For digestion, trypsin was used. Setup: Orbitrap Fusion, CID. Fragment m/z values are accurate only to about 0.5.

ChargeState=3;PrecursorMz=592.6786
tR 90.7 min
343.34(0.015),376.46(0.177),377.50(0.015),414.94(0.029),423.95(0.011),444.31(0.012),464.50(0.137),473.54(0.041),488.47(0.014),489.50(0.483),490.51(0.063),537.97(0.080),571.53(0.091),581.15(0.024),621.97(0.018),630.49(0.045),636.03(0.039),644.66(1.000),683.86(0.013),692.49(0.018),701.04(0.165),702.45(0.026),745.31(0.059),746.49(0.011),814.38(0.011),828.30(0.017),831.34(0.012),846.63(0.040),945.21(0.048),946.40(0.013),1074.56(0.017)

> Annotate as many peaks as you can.
376.46: y1
489.50: y2
702.45: y4
745.31: b5
846.63: b6
473.54: b7(2+)
1074.56: b8
537.97: b8(2+)
644.66: b10(2+)
701.04: b11(2+)
571.53: y3-NH3
414.94: b6-H2O(2+)
464.50: b7-H2O(2+)
377.50: y1 M+1
490.51: y2 M+1
746.49: b5 M+1

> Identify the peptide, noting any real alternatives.
(tmt)-AEDTVTVENVLK(tmt), 99%

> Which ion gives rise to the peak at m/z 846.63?
That's b6 at m/z 846.63, in other words the first 6 residues (AEDTVT), charge 1+.

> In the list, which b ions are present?
b5, b6, b7, b8, b10 and b11.

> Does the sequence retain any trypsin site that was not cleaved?
None were missed.

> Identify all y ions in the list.
y1, y2 and y4.